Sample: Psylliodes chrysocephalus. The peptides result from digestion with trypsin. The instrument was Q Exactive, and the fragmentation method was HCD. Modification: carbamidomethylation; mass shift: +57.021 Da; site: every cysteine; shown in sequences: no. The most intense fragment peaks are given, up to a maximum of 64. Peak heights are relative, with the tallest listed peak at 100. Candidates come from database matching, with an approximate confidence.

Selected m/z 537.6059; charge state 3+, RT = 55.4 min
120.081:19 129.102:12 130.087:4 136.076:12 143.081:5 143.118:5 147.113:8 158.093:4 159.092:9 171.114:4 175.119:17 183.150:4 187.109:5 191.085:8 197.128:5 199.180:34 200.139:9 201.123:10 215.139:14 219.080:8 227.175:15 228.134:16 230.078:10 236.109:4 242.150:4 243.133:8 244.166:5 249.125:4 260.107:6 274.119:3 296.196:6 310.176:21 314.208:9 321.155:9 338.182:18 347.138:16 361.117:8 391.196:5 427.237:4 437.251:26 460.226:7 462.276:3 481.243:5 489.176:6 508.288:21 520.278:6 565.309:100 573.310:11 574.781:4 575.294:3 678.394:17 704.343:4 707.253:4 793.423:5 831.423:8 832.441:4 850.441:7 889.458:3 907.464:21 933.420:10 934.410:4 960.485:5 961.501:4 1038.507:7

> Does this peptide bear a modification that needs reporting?
Modifications to report: none.

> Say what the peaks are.
136.076 -> immonium Y | 143.118 -> internal LG-CO | 158.093 -> y1-NH3 | 171.114 -> internal LG | 175.119 -> y1 | 191.085 -> internal SM-CO | 199.180 -> a2 | 201.123 -> internal IS | 219.080 -> internal SM | 227.175 -> b2 | 228.134 -> internal GAV | 230.078 -> internal GGD | 242.150 -> internal LGA | 260.107 -> internal MQ | 296.196 -> b3-H2O | 314.208 -> b3 | 321.155 -> y2-NH3 | 338.182 -> y2 | 347.138 -> internal SMQ | 361.117 -> internal MGGD | 391.196 -> internal GAVY | 427.237 -> b4-H2O | 437.251 -> y3 | 460.226 -> internal ISMQ | 508.288 -> y4 | 565.309 -> y5 | 573.310 -> b5 | 574.781 -> y11-H2O²⁺ | 678.394 -> y6 | 704.343 -> b6 | 793.423 -> y7 | 850.441 -> y8 | 889.458 -> y9-H2O | 907.464 -> y9 | 933.420 -> b9 | 1038.507 -> y10

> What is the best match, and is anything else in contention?
1. IISMQMGGDLGAVYR, probability 99%

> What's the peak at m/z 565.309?
The ion y5 gives the peak at m/z 565.309; it corresponds to the last 5 residues (GAVYR), charge 1+.

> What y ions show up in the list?
y1, y2, y3, y4, y5, y6, y7, y8, y9 and y10.

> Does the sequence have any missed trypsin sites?
None.